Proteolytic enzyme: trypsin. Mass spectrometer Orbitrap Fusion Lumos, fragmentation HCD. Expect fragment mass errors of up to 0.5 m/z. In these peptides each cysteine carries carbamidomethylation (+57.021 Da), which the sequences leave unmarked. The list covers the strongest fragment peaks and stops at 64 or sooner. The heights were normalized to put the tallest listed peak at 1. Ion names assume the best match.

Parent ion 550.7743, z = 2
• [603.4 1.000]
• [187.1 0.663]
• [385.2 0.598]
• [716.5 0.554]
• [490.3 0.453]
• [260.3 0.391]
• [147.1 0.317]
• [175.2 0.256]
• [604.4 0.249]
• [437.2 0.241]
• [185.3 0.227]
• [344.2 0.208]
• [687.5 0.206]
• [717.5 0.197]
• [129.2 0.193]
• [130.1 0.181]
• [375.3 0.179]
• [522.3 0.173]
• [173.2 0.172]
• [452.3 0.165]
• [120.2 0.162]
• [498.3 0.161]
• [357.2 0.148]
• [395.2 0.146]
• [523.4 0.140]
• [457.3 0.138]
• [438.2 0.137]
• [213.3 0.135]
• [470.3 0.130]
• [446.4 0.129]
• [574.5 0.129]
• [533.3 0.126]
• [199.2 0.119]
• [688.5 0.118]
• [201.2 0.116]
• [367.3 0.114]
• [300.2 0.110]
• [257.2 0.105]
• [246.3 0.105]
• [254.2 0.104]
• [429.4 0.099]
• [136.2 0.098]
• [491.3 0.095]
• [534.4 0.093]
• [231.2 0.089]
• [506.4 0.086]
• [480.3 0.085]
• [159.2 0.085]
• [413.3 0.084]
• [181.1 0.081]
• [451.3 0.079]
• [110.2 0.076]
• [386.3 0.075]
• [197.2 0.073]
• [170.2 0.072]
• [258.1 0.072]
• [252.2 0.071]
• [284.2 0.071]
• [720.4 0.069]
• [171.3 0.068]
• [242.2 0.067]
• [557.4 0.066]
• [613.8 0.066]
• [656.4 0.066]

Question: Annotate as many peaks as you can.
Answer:
y1 +K: 147.1
y2 +I: 260.3
y3 +D: 375.3
y4 +D: 490.3
y5 +L: 603.4
y6 +I: 716.5
b2 +[Gln->pyro-Glu]-QS: 199.2
b4 +GE: 385.2
b5 +I: 498.3
y1-H2O: 129.2
y2-H2O: 242.2
b2-H2O: 181.1
b4-H2O: 367.3
b5-H2O: 480.3
a4: 357.2
b4 isotope: 386.3
y4 isotope: 491.3
y5 isotope: 604.4
y6 isotope: 717.5

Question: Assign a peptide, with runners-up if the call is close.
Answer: {"[Gln->pyro-Glu]-QSGEILDDIK": "99%"}

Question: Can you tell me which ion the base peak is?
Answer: The signal at m/z 603.4 is annotated y5: the last 5 residues (LDDIK), charge 1+.

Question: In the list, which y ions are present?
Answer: y1, y2, y3, y4, y5 and y6.

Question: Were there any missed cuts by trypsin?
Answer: Zero.